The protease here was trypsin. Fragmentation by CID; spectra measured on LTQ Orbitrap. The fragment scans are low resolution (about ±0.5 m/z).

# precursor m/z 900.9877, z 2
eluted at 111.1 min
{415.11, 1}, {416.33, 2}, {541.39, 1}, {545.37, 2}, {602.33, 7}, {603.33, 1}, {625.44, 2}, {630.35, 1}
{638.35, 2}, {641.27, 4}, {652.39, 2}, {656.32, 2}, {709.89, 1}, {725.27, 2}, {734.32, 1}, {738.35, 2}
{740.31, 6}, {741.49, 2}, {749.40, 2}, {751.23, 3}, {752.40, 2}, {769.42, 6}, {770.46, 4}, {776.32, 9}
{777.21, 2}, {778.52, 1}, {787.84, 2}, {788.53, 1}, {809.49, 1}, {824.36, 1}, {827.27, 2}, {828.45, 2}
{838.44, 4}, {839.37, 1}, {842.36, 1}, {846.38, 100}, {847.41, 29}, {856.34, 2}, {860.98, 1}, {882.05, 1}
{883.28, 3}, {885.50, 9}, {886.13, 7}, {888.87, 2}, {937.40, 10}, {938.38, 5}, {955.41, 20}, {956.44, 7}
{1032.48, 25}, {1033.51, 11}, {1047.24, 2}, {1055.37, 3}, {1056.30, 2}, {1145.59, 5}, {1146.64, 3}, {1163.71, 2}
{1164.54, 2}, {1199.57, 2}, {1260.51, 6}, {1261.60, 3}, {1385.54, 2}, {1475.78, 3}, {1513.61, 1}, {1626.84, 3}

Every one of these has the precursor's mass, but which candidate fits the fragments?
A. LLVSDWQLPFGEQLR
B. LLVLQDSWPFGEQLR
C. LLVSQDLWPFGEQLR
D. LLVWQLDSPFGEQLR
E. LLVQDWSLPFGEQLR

(C)
Matched b and y ions: 14 for A, 15 for B, 20 for C, 13 for D and 14 for E.

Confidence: secure, 99%
Annotation: {"y5+": 602.33, "y6+ +F": 749.40, "y7+ +P": 846.38, "y8+ +W": 1032.48, "y9+ +L": 1145.59, "y10+ +D": 1260.51, "y12+ +SQ": 1475.78, "y12++": 738.35, "b6+": 656.32, "b7+ +L": 769.42, "b8+ +W": 955.41, "b10+ +PF": 1199.57, "b14+": 1626.84, "b6-H2O+": 638.35, "b8-H2O+": 937.40, "y5+ isotope": 603.33, "b7+ isotope": 770.46, "y7+ isotope": 847.41, "b8+ isotope": 956.44, "y8+ isotope": 1033.51, "y9+ isotope": 1146.64, "y10+ isotope": 1261.60}